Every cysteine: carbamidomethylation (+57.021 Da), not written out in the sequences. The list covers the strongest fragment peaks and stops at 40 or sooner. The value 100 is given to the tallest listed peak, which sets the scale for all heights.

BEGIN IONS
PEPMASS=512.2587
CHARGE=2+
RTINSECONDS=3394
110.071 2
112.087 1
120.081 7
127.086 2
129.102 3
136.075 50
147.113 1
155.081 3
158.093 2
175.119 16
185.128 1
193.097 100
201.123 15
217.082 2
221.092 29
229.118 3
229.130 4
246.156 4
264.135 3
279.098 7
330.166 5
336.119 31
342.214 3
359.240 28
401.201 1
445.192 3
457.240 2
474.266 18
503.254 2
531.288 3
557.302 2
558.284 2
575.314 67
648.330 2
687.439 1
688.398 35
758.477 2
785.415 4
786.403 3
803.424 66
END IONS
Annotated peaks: 175.12 y1+, 246.16 y2+, 359.24 y3+, 474.27 y4+, 575.31 y5+, 688.40 y6+, 803.42 y7+, 221.09 b2+, 336.12 b3+, 158.09 y1-NH3+, 229.13 y2-NH3+, 342.21 y3-NH3+, 457.24 y4-NH3+, 557.30 y5-H2O+, 558.28 y5-NH3+, 785.42 y7-H2O+, 786.40 y7-NH3+, 193.10 a2+, 503.25 p-H2O++, 185.13 int. LA, 201.12 int. DI-CO, 217.08 int. TD, 229.12 int. DI, 279.10 int. YD, 330.17 int. DIT, 401.20 int. TDLA, 445.19 int. DITD, 112.09 imm. R-NH3, 136.08 imm. Y
Putative peptide: GYDITDLAR (99%)
Precursor error: -0.4 ppm
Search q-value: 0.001
Neutral mass: 1022.503 Da
Residues whose order the peaks leave open: G1-Y2

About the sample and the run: Protein digestion was performed with trypsin. Note that the data were acquired on Orbitrap Exploris 480 with HCD fragmentation.